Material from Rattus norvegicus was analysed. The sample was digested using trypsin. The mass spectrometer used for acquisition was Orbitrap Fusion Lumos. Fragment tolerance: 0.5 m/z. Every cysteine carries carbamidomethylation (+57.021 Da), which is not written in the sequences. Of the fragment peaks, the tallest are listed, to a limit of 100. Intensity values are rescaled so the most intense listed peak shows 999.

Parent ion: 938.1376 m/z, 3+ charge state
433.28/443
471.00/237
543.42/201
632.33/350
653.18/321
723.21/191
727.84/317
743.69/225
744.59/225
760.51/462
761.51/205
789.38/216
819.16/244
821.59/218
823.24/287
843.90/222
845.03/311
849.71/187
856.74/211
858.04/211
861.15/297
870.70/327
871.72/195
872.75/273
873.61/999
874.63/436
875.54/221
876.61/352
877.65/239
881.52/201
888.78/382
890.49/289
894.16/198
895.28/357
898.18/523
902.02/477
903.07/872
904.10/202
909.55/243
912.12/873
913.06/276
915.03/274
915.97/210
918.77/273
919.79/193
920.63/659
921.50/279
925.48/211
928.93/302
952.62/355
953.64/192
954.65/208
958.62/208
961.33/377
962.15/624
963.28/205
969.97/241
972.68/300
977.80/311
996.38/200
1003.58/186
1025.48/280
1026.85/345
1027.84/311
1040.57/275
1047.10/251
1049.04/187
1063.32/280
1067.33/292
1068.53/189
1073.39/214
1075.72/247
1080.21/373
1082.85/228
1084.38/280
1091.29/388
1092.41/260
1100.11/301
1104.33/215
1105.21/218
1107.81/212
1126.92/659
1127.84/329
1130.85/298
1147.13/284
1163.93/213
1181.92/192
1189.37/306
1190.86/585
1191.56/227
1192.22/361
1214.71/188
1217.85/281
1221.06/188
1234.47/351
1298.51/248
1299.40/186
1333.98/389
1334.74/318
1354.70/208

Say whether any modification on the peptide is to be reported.
Negative.

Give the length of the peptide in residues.
27 residues in total.

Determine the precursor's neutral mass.
By the relation M = (m/z − 1.00728) × 3, M is 2811.391 Da.

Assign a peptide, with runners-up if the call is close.
- SVLSQAEEATVGHTEEATVIQAQSQAK, 99%

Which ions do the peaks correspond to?
433.28: y4, 632.33: y6, 760.51: y7, 761.51: y7 isotope, 849.71: y16^2+, 870.70: b17^2+, 873.61: y8, 874.63: y8 isotope, 972.68: y9, 1091.29: b21^2+, 1126.92: b22^2+, 1190.86: b23^2+, 1234.47: b24^2+, 1298.51: b25^2+, 1333.98: b26^2+